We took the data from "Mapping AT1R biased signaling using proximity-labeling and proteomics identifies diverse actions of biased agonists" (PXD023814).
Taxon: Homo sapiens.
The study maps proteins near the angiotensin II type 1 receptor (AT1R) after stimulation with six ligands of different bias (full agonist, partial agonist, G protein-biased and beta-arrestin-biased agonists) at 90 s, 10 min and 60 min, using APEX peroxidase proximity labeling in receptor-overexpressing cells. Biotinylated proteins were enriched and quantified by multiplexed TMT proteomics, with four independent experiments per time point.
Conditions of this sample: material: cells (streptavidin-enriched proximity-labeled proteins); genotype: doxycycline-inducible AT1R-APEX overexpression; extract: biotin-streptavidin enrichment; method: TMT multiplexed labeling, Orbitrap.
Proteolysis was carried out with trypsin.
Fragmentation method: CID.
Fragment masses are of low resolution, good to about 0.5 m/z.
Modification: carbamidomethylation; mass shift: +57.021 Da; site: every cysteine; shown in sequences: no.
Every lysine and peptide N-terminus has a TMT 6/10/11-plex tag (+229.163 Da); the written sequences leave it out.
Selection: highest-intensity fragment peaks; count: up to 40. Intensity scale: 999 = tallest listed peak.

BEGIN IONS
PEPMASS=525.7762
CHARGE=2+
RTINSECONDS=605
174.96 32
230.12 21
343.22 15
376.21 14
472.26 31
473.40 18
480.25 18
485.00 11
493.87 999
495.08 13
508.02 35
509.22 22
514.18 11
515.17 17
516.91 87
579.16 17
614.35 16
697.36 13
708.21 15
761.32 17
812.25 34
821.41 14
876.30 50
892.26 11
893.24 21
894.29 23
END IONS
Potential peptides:
- IEAAM(+15.99)DR: firm, 99%
Formula: C40[13C]4H76N11[15N]O15S; Theoretical neutral mass: 1049.5378 Da; Matched intensity: 17%; Bond coverage: 5 of 6; From protein: Afadin (AFDN, P55196); Organism: Homo sapiens; Neutral mass: 1049.538 Da; Order not fixed by the main ion series: A4-M5
Assignments:
mz,ion
174.96,y1
343.22,b1
472.26,b2
508.02,y4
516.91,parent-18^2+
761.32,b5
876.30,b6